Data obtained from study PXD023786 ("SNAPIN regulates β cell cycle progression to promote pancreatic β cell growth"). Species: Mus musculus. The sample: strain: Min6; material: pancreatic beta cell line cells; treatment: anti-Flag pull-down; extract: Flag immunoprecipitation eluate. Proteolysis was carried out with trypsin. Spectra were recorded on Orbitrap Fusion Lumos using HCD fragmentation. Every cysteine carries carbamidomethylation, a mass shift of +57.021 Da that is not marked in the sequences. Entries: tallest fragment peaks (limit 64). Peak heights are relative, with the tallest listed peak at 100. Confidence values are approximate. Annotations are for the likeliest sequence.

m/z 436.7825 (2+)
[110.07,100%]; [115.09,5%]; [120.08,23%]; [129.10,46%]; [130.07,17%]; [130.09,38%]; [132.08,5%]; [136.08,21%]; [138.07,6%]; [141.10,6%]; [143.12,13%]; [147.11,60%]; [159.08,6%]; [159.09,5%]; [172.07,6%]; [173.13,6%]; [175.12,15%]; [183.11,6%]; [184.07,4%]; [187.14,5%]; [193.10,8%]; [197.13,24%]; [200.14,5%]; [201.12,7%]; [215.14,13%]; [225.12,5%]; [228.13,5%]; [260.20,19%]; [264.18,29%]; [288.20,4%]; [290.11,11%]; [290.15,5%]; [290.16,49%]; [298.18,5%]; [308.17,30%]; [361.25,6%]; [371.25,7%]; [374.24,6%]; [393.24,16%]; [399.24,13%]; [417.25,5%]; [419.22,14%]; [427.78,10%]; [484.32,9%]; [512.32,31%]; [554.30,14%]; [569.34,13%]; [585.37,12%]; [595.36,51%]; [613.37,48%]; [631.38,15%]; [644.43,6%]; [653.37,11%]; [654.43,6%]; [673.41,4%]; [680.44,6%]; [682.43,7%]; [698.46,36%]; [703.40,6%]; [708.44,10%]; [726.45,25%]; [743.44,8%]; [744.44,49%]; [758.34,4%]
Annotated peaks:
y1-H2O 129.10
y1-NH3 130.09
y1 147.11
a2 215.14
b2-H2O 225.12
y2 260.20
b5-H2O(2+) 298.18
y3 361.25
b3 399.24
prec-H2O(2+) 427.78
a4 484.32
b4 512.32
a5 585.37
b5-H2O 595.36
b5 613.37
a6 698.46
b6-H2O 708.44
b6 726.45
Likeliest peptide: EIRLTLK - 0.85; alternatively something unlisted - 0.15
Mods: none
Chemical formula: C39H73N11O11
Monoisotopic mass: 871.5491 Da
Mass error: +1.5 ppm
Intensity explained: 41%
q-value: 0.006
Taxon: Mus musculus
Residues the ladder does not order: E1-R3